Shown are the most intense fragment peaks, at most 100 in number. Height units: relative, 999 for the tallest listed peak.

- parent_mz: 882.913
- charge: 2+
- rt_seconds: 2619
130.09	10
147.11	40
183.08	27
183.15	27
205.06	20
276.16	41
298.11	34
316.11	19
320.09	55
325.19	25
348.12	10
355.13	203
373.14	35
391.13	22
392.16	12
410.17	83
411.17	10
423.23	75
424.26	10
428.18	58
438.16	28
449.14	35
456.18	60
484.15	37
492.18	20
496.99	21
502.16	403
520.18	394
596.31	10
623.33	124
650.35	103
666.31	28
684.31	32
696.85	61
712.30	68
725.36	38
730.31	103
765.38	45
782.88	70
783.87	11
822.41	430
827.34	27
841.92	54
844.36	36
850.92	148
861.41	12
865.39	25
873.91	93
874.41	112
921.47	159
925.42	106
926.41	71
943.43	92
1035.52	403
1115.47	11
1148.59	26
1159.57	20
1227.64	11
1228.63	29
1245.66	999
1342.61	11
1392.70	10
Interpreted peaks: y1 (147.11) | y2 (276.16) | y3 (423.23) | y6 (650.35) | y7 (765.38) | y8 (822.41) | y9 (921.47) | y10 (1035.52) | y11 (1148.59) | y12 (1245.66) | y12^2 (623.33) | y13 (1392.70) | y13^2 (696.85) | y14^2 (725.36) | y15^2 (782.88) | b3 (316.11) | b4 (373.14) | b5 (520.18) | b7 (730.31) | b8 (844.36) | b9 (943.43) | b11 (1115.47) | b14 (1342.61) | y1-NH3 (130.09) | y12-H2O (1227.64) | y12-NH3 (1228.63) | b2-H2O (183.08) | b3-H2O (298.11) | b4-H2O (355.13) | b5-CH4SO (456.18) | b5-H2O (502.16) | b7-H2O (712.30) | b8-NH3 (827.34) | b9-H2O (925.42) | b9-NH3 (926.41) | a5 (492.18) | p-CH4SO^2 (850.92) | p-H2O^2 (873.91) | p-NH3^2 (874.41) | int(GM[Oxidation]) (205.06) | int(DGM[Oxidation]) (320.09) | int(PIN) (325.19) | int(ADGM[Oxidation]) (391.13) | int(PINV) (424.26) | int(PINVGD) (596.31)
Best match: EADGM[Oxidation]PINVGDGGLFEK
Confidence: 99%
Theoretical neutral mass: 1763.8036 Da | Matched intensity: 91% | Protein: Ciliary neurotrophic factor (CNTF, P26441) | Protein positions: 138-154 | Taxon: Homo sapiens | Observed mass: 1763.811 Da | Stretches of unproven order: E1-A2, G12-L14

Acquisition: The sample analysed here came from Homo sapiens. Fragmentation was done with HCD.